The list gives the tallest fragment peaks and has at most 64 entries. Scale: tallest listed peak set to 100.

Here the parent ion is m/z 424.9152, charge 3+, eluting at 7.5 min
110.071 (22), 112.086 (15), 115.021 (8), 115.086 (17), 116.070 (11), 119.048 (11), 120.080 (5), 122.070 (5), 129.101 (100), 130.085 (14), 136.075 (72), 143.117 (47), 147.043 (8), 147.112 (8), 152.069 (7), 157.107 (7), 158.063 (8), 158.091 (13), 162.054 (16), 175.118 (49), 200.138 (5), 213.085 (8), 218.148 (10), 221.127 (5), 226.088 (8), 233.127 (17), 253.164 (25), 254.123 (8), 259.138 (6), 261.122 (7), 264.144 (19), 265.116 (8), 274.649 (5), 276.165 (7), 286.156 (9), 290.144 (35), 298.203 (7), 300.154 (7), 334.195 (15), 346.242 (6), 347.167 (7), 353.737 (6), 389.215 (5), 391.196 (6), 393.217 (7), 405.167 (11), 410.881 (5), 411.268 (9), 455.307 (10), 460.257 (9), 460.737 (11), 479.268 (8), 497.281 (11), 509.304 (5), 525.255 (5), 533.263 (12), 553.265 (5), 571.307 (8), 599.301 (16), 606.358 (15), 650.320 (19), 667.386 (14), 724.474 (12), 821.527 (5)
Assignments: 112.09 -> imm(R-NH3) | 129.10 -> y1-H2O | 130.09 -> y1-NH3 | 136.08 -> imm(Y) | 147.11 -> y1 | 200.14 -> y2-H2O | 218.15 -> y2 | 253.16 -> b2-NH3 | 334.20 -> b5^2 | 346.24 -> y3 | 389.22 -> int. PYK | 455.31 -> b3 | 509.30 -> y4 | 606.36 -> y5 | 667.39 -> b5
Sequence: LRK(+57.02)PDPYKAK
Certainty: 70%
Other candidates: none found
Precursor neutral mass: 1271.724 Da

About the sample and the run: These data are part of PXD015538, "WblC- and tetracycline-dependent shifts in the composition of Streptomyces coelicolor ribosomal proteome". Source species: Streptomyces coelicolor A3(2). YEME cultures treated with 0.25 µg/ml tetracycline for 2 h; 70S ribosomes purified by sucrose gradient, urea denatured, reduced, alkylated, trypsin digested, C18 cleaned; nanoLC C18 100 min gradient, Q Exactive HCD, label-free quantification in MaxQuant. The peptides result from digestion with trypsin. The instrument was Q Exactive, and the fragmentation method was HCD.